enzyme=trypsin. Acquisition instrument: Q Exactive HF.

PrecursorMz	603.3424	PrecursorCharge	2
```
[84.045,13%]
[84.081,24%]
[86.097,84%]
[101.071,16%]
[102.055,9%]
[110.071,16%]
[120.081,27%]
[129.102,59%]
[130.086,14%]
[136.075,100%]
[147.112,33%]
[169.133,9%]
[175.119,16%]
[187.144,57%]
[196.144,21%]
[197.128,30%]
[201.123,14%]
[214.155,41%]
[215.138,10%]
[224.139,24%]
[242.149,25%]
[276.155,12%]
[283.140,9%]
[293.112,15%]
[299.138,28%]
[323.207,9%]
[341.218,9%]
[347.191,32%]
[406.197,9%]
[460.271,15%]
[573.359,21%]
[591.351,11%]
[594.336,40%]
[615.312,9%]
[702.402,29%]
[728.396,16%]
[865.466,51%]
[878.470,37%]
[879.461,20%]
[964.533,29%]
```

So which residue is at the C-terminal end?
Residue: lysine (K).

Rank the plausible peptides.
QLVYELIAEK 99%

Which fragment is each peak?
y1 (147.112), y2 (276.155), y3 (347.191), y4 (460.271), y5 (573.359), y6 (702.402), y7 (865.466), y8 (964.533), b2 (242.149), b3 (341.218), y1-H2O (129.102), y1-NH3 (130.086), b2-H2O (224.139), b3-H2O (323.207), b5-H2O (615.312), b6-H2O (728.396), a1 (101.071), a2 (214.155), prec-H2O++ (594.336), int. YE (293.112), int. YEL (406.197), imm. E-H2O (84.045), imm. K-NH3 (84.081), imm. L/I (86.097), imm. E (102.055), imm. Y (136.075)

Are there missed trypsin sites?
No, none.

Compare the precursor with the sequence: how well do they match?
We calculate m/z 603.3424, so the error is -0.1 ppm.